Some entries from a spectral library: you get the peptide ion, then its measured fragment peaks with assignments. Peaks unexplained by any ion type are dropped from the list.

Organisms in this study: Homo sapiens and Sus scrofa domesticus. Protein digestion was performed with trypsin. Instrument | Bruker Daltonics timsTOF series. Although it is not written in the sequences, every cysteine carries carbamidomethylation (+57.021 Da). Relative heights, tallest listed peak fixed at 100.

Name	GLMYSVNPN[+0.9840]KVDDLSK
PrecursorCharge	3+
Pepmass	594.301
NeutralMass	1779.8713
mass/charge          RA         ion
===================================
    341.182          10 internal PN[+0.9840]K
    394.213           7   y7-NH3 2+
    508.767          46       y9 2+
    537.597          37      y14 3+
    537.933          41 y14 3+ isotope
    565.787          42      y10 2+
    575.290           9      y15 3+
    577.279           7          y5
    588.289          28 precursor-H2O 3+
    606.819           7  y11-NH3 2+
    615.325          17      y11 2+
    615.824          20 y11 2+ isotope
    633.308          12      b6-H2O
    658.841         100      y12 2+
    676.364           7          y6
    731.856           6  y13-NH3 2+
    740.369          63      y13 2+
    797.376           6  y14-NH3 2+
    804.447          26          y7
    805.893          57      y14 2+
    806.401          85 y14 2+ isotope
    919.478           8          y8
   1016.539          18          y9
   1130.577           5         y10
Est. probability: 0.99